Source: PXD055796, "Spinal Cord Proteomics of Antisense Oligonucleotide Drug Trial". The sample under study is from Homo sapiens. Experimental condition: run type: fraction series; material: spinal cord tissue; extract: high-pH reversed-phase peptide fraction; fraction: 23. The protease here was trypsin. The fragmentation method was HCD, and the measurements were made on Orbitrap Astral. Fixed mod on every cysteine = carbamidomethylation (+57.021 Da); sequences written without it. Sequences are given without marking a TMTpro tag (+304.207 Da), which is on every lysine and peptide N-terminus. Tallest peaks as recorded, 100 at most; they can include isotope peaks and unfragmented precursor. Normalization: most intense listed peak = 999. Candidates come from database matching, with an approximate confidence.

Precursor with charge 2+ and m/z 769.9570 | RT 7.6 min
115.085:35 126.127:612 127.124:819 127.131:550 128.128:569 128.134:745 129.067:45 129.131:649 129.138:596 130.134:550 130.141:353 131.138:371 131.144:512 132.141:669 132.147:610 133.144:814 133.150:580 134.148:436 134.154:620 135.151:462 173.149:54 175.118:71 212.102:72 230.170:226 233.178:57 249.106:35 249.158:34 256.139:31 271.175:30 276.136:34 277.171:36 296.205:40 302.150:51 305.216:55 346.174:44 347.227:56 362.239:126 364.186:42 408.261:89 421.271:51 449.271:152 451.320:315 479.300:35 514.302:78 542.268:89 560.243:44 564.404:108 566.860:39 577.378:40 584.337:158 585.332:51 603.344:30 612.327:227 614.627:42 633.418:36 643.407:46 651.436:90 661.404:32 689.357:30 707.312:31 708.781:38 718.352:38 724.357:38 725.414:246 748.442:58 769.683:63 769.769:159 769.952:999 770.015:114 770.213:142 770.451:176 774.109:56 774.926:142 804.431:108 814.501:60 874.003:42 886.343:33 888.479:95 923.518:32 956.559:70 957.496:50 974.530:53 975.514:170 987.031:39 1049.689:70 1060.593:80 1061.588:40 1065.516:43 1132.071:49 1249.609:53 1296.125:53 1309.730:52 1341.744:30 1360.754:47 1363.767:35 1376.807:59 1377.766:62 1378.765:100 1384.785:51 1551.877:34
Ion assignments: 451.32 = y1 +K | 564.40 = y2 +L | 651.44 = y3 +S | 814.50 = y4 +Y | 362.24 = b1 +G | 449.27 = b2 +S | 612.33 = b3 +Y | 725.41 = b4 +L | 888.48 = b5 +Y | 975.51 = b6 +S | 633.42 = y3-H2O | 957.50 = b6-H2O | 421.27 = a2 | 584.34 = a3 | 346.17 = internal-SYL-H2O | 364.19 = internal-SYL | 305.22 = intact tag | 126.13 = tag reporter | 127.12 = tag reporter | 127.13 = tag reporter | 128.13 = tag reporter | 128.13 = tag reporter | 129.13 = tag reporter | 129.14 = tag reporter | 130.13 = tag reporter | 130.14 = tag reporter | 131.14 = tag reporter | 131.14 = tag reporter | 132.14 = tag reporter | 132.15 = tag reporter | 133.14 = tag reporter | 133.15 = tag reporter | 134.15 = tag reporter | 134.15 = tag reporter | 135.15 = tag reporter
Top candidate: GSYLYSLK
Chance of being right: 99%
Mods: only the fixed ones
Formula: C60[13C]14H117N11[15N]4O19
Precursor mass error: -0.4 ppm
From protein: Fatty acid 2-hydroxylase (FA2H, Q7L5A8)
Residues: 326-333
Taxon: Homo sapiens
Observed mass: 1537.899 Da